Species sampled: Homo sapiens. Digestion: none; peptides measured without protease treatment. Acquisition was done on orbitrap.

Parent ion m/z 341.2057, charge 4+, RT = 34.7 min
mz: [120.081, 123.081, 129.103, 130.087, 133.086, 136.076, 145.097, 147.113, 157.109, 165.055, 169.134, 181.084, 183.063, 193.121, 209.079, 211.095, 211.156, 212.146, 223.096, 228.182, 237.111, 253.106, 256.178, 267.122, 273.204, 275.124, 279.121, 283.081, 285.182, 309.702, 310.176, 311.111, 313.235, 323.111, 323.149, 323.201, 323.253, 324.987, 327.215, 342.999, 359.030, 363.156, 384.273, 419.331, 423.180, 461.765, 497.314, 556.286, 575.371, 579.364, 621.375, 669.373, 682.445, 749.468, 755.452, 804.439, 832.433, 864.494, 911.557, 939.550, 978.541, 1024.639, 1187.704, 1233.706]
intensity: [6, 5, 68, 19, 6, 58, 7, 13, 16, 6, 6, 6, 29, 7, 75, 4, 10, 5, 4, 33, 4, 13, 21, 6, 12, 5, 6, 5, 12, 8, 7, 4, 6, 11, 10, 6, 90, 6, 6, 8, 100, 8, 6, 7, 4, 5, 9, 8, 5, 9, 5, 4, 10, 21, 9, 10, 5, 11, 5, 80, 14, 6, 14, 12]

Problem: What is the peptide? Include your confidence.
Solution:
- RVKGGDGIRIYK (prob. 99%)

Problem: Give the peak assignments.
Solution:
- 939.550: b9
- 129.103: y1-18
- 136.076: imm. Y
- 228.182: a2
- 749.468: y6
- 256.178: b2
- 130.087: y1-17
- 978.541: y9
- 147.113: y1
- 864.494: y7
- 579.364: y4
- 310.176: y2
- 384.273: b3
- 327.215: int. GIR
- 911.557: a9
- 461.765: b9-17(2+)
- 212.146: b4-18(2+)

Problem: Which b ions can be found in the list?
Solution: b2, b3 and b9.

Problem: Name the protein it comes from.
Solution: LIM and cysteine-rich domains protein 1 (LMCD1, Q9NZU5), residues 84 to 95.